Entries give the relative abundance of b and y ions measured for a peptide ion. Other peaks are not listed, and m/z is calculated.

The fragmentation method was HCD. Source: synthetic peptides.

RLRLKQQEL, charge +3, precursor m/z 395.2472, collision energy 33
132.102 (47.0%) "y1"
213.650 (14.0%) "b3²⁺"
270.192 (16.0%) "b2"
334.240 (29.0%) "b5²⁺"
398.269 (69.0%) "b6²⁺"
426.294 (7.0%) "b3"
462.299 (100.0%) "b7²⁺"
526.820 (57.0%) "b8²⁺"
539.378 (10.0%) "b4"
667.473 (2.0%) "b5"
795.531 (2.0%) "b6"

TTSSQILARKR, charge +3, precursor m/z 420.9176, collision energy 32
175.119 (11.0%) "y1"
203.103 (8.0%) "b2"
303.214 (3.0%) "y2"
322.222 (2.0%) "y5²⁺"
378.764 (4.0%) "y6²⁺"
442.793 (7.0%) "y7²⁺"
486.309 (21.0%) "y8²⁺"
529.825 (100.0%) "y9²⁺"
580.349 (27.0%) "y10²⁺"
643.436 (3.0%) "y5"
756.520 (1.0%) "y6"

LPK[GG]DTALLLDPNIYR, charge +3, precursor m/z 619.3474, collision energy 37
175.119 (8.0%) "y1"
331.685 (9.0%) "y5²⁺"
338.182 (4.0%) "y2"
451.266 (5.0%) "y3"
453.282 (3.0%) "b3"
565.309 (9.0%) "y4"
568.309 (2.0%) "b4"
662.362 (100.0%) "y5"
669.357 (2.0%) "b5"
740.394 (26.0%) "b6"
777.389 (18.0%) "y6"
853.478 (33.0%) "b7"
890.473 (11.0%) "y7"
966.562 (10.0%) "b8"
1003.557 (3.0%) "y8"

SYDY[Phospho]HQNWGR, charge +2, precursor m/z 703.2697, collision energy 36
175.119 (100.0%) "y1"
232.140 (47.0%) "y2"
251.103 (28.0%) "b2"
366.130 (54.0%) "b3"
399.194 (30.0%) "y6²⁺"
418.220 (51.0%) "y3"
520.709 (43.0%) "y7²⁺"
532.263 (97.0%) "y4"
609.159 (11.0%) "b4"
659.754 (31.0%) "y9²⁺"
660.321 (87.0%) "y5"
746.218 (10.0%) "b5"
797.380 (85.0%) "y6"
1040.410 (15.0%) "y7"
1155.437 (52.0%) "y8"

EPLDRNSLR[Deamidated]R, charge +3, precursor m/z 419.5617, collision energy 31
175.119 (64.0%) "y1"
332.204 (29.0%) "y2"
401.736 (44.0%) "y6²⁺"
445.288 (20.0%) "y3"
459.249 (100.0%) "y7²⁺"
515.791 (86.0%) "y8²⁺"
532.320 (14.0%) "y4"
564.318 (7.0%) "y9²⁺"
611.315 (12.0%) "b5"
646.363 (6.0%) "y5"

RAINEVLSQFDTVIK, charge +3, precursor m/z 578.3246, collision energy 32
147.113 (7.0%) "y1"
228.146 (2.0%) "b2"
260.197 (8.0%) "y2"
292.661 (7.0%) "b5²⁺"
341.230 (4.0%) "b3"
342.195 (6.0%) "b6²⁺"
359.265 (3.0%) "y3"
398.737 (2.0%) "b7²⁺"
425.737 (1.0%) "y7²⁺"
442.253 (3.0%) "b8²⁺"
455.272 (13.0%) "b4"
460.313 (8.0%) "y4"
575.340 (11.0%) "y5"
584.315 (100.0%) "b5"
683.383 (68.0%) "b6"
722.408 (29.0%) "y6"
796.468 (19.0%) "b7"
850.467 (10.0%) "y7"
883.500 (3.0%) "b8"
937.499 (37.0%) "y8"
1011.558 (3.0%) "b9"
1050.583 (17.0%) "y9"

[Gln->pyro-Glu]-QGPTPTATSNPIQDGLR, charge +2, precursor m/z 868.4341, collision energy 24
175.119 (8.0%) "y1"
266.114 (2.0%) "b3"
288.203 (1.0%) "y2"
345.224 (10.0%) "y3"
367.161 (16.0%) "b4"
460.251 (13.0%) "y4"
464.214 (4.0%) "b5"
565.262 (21.0%) "b6"
588.310 (14.0%) "y5"
636.299 (15.0%) "b7"
685.357 (100.0%) "y13²⁺"
737.346 (17.0%) "b8"
784.407 (4.0%) "y15²⁺"
798.447 (53.0%) "y7"
912.490 (17.0%) "y8"
938.421 (2.0%) "b10"
999.522 (33.0%) "y9"
1035.474 (2.0%) "b11"
1100.569 (44.0%) "y10"
1171.607 (22.0%) "y11"
1272.654 (4.0%) "y12"
1369.707 (19.0%) "y13"

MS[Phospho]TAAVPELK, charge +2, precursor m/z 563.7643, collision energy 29
147.113 (37.0%) "y1"
260.197 (28.0%) "y2"
299.046 (10.0%) "b2"
486.292 (100.0%) "y4"
585.361 (21.0%) "y5"
656.398 (27.0%) "y6"
727.435 (26.0%) "y7"
828.483 (9.0%) "y8"
995.481 (8.0%) "y9"

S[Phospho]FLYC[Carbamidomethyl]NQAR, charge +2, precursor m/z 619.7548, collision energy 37
175.119 (12.0%) "y1"
246.156 (5.0%) "y2"
315.074 (7.0%) "b2"
374.215 (5.0%) "y3"
406.179 (1.0%) "y6²⁺"
428.158 (8.0%) "b3"
488.258 (15.0%) "y4"
648.288 (49.0%) "y5"
811.352 (100.0%) "y6"
924.436 (20.0%) "y7"
1071.504 (3.0%) "y8"

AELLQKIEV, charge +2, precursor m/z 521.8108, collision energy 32
118.086 (18.0%) "y1"
201.087 (100.0%) "b2"
247.129 (5.0%) "y2"
314.171 (41.0%) "b3"
342.208 (2.0%) "b6²⁺"
360.213 (2.0%) "y3"
365.229 (3.0%) "y6²⁺"
421.771 (2.0%) "y7²⁺"
427.255 (8.0%) "b4"
488.308 (27.0%) "y4"
555.314 (9.0%) "b5"
616.366 (34.0%) "y5"
683.409 (6.0%) "b6"
729.451 (25.0%) "y6"
796.493 (15.0%) "b7"
842.535 (15.0%) "y7"
925.535 (8.0%) "b8"

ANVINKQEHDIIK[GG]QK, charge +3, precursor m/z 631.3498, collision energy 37
147.113 (9.0%) "y1"
186.087 (100.0%) "b2"
275.171 (12.0%) "y2"
285.156 (22.0%) "b3"
498.285 (3.0%) "y7²⁺"
517.309 (33.0%) "y3"
575.286 (9.0%) "b10²⁺"
630.393 (16.0%) "y4"
631.828 (3.0%) "b11²⁺"
690.883 (12.0%) "y10²⁺"
743.477 (14.0%) "y5"
747.905 (19.0%) "y11²⁺"
768.436 (3.0%) "b7"
804.447 (15.0%) "y12²⁺"
809.439 (4.0%) "b13²⁺"
853.981 (4.0%) "y13²⁺"
858.504 (14.0%) "y6"
897.479 (3.0%) "b8"
995.563 (12.0%) "y7"
1124.606 (12.0%) "y8"
1252.664 (4.0%) "y9"

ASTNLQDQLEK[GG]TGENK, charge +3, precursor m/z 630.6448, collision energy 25
131.081 (26.0%) "y2²⁺"
147.113 (6.0%) "y1"
159.076 (32.0%) "b2"
261.156 (22.0%) "y2"
374.167 (10.0%) "b4"
390.198 (6.0%) "y3"
395.706 (20.0%) "y6²⁺"
447.220 (35.0%) "y4"
460.228 (15.0%) "y7²⁺"
487.251 (14.0%) "b5"
516.770 (17.0%) "y8²⁺"
548.267 (53.0%) "y5"
580.799 (8.0%) "y9²⁺"
638.312 (40.0%) "y10²⁺"
702.342 (79.0%) "y11²⁺"
758.884 (100.0%) "y12²⁺"
790.405 (34.0%) "y6"
815.905 (87.0%) "y13²⁺"
858.395 (26.0%) "b8"
866.429 (97.0%) "y14²⁺"
909.945 (32.0%) "y15²⁺"
919.448 (41.0%) "y7"
1032.532 (16.0%) "y8"
1160.591 (8.0%) "y9"
1275.618 (14.0%) "y10"